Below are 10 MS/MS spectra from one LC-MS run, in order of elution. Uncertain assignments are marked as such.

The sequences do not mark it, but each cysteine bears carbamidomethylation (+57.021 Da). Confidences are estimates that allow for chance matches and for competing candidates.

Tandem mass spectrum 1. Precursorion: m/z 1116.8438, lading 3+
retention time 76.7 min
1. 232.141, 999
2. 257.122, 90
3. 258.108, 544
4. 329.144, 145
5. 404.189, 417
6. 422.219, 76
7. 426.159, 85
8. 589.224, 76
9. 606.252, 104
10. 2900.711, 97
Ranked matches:
1. DAAANYGGIGAVIGHEIGHGFDDQGSRYDGDGR isolated at M+1	0.60
Ion assignments: y2 (232.141); y4 (404.189); b3 (258.108); b4 (329.144); b6 (606.252); b5-NH3 (426.159); b6-NH3 (589.224); int. AAN (257.122)

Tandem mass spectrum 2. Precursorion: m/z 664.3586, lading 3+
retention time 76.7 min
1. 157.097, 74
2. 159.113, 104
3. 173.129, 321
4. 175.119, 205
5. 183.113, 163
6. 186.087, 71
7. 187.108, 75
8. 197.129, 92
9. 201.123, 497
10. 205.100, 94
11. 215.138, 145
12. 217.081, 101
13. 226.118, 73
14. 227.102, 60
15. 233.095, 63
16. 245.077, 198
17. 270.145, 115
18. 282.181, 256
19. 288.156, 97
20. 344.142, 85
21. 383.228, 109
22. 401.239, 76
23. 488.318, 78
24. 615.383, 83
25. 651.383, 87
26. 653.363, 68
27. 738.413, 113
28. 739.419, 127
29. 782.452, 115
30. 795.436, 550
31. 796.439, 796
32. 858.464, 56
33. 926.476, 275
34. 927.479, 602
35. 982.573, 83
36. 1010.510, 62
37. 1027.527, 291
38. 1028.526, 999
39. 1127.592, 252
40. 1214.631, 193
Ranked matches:
1. DEVLLDVGYKTEGVIPSR isolated at M+1	0.60
Ion assignments: y1 (175.119); y8 (858.464); y12²⁺ (653.363); b2 (245.077); b3 (344.142); y7-H2O (739.419); a2 (217.081)

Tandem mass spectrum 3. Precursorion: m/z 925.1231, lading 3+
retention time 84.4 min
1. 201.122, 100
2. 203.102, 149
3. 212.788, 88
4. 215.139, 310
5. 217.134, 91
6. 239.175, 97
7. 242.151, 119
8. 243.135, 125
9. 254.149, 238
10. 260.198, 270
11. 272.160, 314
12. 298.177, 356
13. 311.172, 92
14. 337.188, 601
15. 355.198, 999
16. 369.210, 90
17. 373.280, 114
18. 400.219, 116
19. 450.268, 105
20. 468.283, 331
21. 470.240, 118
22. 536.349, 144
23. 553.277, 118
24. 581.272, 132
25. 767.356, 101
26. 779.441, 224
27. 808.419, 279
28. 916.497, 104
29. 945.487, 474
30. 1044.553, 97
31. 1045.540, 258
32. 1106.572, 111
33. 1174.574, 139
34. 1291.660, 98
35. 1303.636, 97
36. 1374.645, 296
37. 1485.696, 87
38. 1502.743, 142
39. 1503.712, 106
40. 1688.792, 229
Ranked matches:
1. AVTTIEPAGPFWQAEEEHQDYLIK isolated at M+1	0.90
Molecular formula: C127H186N30O40
Monoisotopic mass: 2771.3443 Da
Backbone bonds with an ion: 11 of 23
Stretches of unproven order: A1-T3, T4-F11, W12-Q13, Q19-D20, I23-K24
Ion assignments: y2 (260.198); y3 (373.280); y4 (536.349); y6 (779.441); y7 (916.497); y8 (1045.540); y9 (1174.574); y10 (1303.636); y11 (1374.645); y13 (1688.792); b3 (272.160); y12-NH3 (1485.696); b3-H2O (254.149); b4-H2O (355.198); b5-H2O (468.283); int. VT (201.122); int. TT (203.102); int. TI (215.139); int. IE (243.135); int. PAGPF (470.240)

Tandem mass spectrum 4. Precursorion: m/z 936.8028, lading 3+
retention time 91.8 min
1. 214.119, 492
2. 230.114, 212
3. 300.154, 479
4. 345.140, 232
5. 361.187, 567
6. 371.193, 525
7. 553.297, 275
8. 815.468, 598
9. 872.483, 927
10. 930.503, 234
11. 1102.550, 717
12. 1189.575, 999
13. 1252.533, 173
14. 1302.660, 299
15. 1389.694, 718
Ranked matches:
1. VNFLGDSGQNTMTITQDLGPTASLQAK isolated at M+1	0.55
Ion assignments: y8 (815.468); y9 (872.483); b2 (214.119); b3 (361.187); int. TQD (345.140)

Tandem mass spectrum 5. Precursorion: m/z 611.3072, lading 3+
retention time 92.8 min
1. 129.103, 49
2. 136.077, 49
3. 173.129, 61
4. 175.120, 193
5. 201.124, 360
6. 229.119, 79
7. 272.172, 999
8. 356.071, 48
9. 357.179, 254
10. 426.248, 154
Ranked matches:
1. DIQIVFQDPM(ox)GALDPR isolated at M+1	0.70
Ion assignments: y1 (175.120); y2 (272.172); b2 (229.119); b3 (357.179); a2 (201.124)

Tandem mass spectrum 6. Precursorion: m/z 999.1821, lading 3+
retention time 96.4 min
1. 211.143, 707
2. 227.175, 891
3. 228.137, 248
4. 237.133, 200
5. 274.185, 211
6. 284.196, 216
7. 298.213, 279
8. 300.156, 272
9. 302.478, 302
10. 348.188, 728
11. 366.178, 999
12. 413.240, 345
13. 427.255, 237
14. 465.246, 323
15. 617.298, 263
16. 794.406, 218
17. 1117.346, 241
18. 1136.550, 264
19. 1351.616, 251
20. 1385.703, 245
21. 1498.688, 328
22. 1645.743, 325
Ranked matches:
1. LIAEVAPEGLEKVFFTNGGAEANEYAVR isolated at M+1	0.90
Molecular formula: C135H208N34O43
Monoisotopic mass: 2993.5135 Da
Backbone bonds with an ion: 8 of 27
Stretches of unproven order: V5-V13, T16-N17, G18-A26, V27-R28
Ion assignments: y2 (274.185); y11 (1136.550); y13 (1351.616); y14 (1498.688); y15 (1645.743); b2 (227.175); b3 (298.213); b4 (427.255); int. AEV (300.156); int. IAEV (413.240)

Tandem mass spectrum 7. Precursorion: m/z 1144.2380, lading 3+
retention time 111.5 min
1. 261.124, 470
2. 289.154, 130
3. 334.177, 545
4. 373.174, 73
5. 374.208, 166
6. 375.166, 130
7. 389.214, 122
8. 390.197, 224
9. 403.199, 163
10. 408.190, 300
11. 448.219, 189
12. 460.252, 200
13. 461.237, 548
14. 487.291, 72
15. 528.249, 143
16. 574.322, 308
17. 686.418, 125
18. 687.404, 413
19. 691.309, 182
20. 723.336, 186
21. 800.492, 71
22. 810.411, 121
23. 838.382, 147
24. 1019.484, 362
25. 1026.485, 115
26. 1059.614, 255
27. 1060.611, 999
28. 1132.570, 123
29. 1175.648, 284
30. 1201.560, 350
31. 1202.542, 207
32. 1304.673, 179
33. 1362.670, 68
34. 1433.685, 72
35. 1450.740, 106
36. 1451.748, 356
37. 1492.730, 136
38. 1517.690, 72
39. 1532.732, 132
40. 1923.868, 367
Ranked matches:
1. GYINPYFVTDPERQEAVFEDPYILIANQ(deam)K	0.40
2. GYLNPYFVTDPERQEAVFEDPYILIANQ(deam)K	0.40
3. GYINPYFVTDPERQEAVFEDPYILIAN(deam)QK	0.05
Ion assignments under the best match: y3 (390.197); y4 (461.237); y5 (574.322); y6 (687.404); y7 (800.492); y9 (1060.611); y10 (1175.648); y11 (1304.673); y12 (1451.748); b3 (334.177); b4 (448.219); y3-NH3 (373.174); b5-NH3 (528.249); b6-NH3 (691.309); b7-NH3 (838.382); int. PY (261.124); int. PYI (374.208); int. NPY (375.166); int. PYF (408.190); int. PYIL (487.291); int. PYFVTD (723.336)

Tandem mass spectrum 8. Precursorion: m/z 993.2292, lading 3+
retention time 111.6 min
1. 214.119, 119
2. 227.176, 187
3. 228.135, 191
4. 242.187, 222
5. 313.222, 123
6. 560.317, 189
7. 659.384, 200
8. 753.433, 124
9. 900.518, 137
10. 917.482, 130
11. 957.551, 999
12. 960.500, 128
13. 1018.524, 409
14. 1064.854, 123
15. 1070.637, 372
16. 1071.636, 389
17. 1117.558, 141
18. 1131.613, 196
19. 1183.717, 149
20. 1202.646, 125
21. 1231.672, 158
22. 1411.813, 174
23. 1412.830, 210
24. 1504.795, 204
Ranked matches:
1. LKAIAGAAGEDPEKNVEVLIGQLVSIGGAR isolated at M+2	0.85
Molecular formula: C130H223N37O42
Monoisotopic mass: 2974.6451 Da
Backbone bonds with an ion: 9 of 29
Stretches of unproven order: L1-K2, I4-V16, E17-V18, Q22-L23, S25-R30
Ion assignments: y6 (560.317); y7 (659.384); y9 (900.518); y10 (957.551); y11 (1070.637); y12 (1183.717); y14 (1411.813); b2 (242.187); b3 (313.222); y22-H2O²⁺ (1131.613); y24-H2O²⁺ (1202.646); y25-NH3²⁺ (1231.672); int. NV (214.119); int. LI (227.176); int. IGG (228.135); y11 M+1 (1071.636)

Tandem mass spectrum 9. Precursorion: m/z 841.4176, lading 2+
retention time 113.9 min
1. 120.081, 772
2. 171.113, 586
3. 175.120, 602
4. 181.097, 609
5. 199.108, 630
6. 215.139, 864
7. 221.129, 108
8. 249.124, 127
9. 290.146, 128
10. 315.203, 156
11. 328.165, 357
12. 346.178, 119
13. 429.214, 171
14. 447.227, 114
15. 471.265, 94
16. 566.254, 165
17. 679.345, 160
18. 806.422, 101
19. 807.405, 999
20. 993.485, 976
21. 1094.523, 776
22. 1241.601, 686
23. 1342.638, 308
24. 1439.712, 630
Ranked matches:
1. EIPTFTWGAIFQ(deam)DR	0.98
Molecular formula: C79H112N18O23
Monoisotopic mass: 1680.8148 Da
Error: +3.5 ppm
Backbone bonds with an ion: 10 of 13
Stretches of unproven order: E1-I2, G8-A9, F11-Q12
Ion assignments: y1 (175.120); y2 (290.146); y4 (566.254); y5 (679.345); y7 (807.405); y8 (993.485); y9 (1094.523); y10 (1241.601); y11 (1342.638); y12 (1439.712); a2 (215.139); int. PT-CO (171.113); int. PT-H2O (181.097); int. PT (199.108); int. TF-CO (221.129); int. TF (249.124); int. PTF-H2O (328.165); int. PTF (346.178); int. PTFT (447.227); immonium F (120.081)

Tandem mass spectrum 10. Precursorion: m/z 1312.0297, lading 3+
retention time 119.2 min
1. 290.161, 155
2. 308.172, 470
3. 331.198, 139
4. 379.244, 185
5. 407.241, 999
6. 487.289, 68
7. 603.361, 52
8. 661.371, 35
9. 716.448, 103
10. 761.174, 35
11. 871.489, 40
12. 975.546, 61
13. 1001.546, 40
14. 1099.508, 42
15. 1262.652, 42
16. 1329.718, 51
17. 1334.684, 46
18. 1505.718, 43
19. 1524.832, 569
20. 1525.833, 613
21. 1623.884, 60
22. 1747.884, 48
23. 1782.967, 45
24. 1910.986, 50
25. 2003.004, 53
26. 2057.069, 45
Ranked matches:
1. HGLVPVICVGETAGDLEKFGASAVPVSQLEAALEGVSPK isolated at M+2	0.90
Molecular formula: C174H283N45O56S
Monoisotopic mass: 3931.0401 Da
Backbone bonds with an ion: 13 of 38
Stretches of unproven order: H1-L3, P5-V6, C8-V9, G10-T12, A13-E17, F19-A23, P25-E30, A31-E34, G35-V36, S37-K39
Ion assignments: y3 (331.198); y5 (487.289); y9 (871.489); y15 (1524.832); y16 (1623.884); y21 (2057.069); b3 (308.172); b4 (407.241); b6 (603.361); b7 (716.448); b9 (975.546); b12 (1262.652); b17 (1747.884); b3-H2O (290.161); a4 (379.244); y15 M+1 (1525.833)

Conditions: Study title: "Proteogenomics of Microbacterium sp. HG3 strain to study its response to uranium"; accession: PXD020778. The sample was taken from Microbacterium sp. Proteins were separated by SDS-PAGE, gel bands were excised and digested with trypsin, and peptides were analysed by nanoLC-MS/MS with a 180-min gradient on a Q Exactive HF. Sample details: strain: HG3. Digestion was done with trypsin. Instrument used: Q Exactive HF.